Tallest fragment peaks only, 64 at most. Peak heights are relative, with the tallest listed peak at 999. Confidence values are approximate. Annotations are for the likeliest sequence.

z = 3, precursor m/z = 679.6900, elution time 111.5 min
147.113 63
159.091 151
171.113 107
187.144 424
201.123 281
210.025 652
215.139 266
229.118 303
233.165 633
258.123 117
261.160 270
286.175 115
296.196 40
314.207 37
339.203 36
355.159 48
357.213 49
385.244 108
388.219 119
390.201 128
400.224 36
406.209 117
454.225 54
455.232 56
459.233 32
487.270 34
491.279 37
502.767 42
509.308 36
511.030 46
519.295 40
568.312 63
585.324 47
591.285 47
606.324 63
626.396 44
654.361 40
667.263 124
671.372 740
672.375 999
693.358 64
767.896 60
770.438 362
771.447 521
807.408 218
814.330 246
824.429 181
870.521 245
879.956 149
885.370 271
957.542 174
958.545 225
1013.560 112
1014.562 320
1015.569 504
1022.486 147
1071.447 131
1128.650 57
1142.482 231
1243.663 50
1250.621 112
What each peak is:
- 147.113: y1+ +K
- 406.209: y4+ +GMA
- 519.295: y5+ +L
- 606.324: y6+ +S
- 693.358: y7+ +S
- 807.408: y8+ +N
- 1022.486: y10+ +SQ
- 1250.621: y12+ +DL
- 767.896: y15++ +GKV
- 824.429: y16++ +I
- 261.160: b2+ +FL
- 390.201: b3+ +E
- 1015.569: b9+
- 201.123: y2-NH3+
- 459.233: y9-H2O++
- 879.956: y17-H2O++
- 671.372: b6-NH3+
- 770.438: b7-NH3+
- 233.165: a2+
Candidates, best first:
* FLEIGKVDLSQNSSLGMAK, 90%
PTMs: none
Chemical formula: C89H149N23O29S
Calculated mass: 2036.0612 Da
Precursor mass error: -6.4 ppm
Explained intensity: 38%
Bond coverage: 11 of 18
Source protein: Fatty acid synthase (fasn-1, P91871)

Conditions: Organism: Caenorhabditis elegans. The study asks whether mild iron depletion, through frataxin silencing or the iron chelator bipyridine, protects C. elegans against hypoxia-, age- and proteotoxicity-induced neuromuscular decline, possibly by counteracting ferroptosis. Proteomics of worm lysates was used to examine the mechanism. Conditions of this sample: material: whole worms; extract: tryptic digest of worm lysate. The digest was prepared with trypsin. Measured on Q Exactive.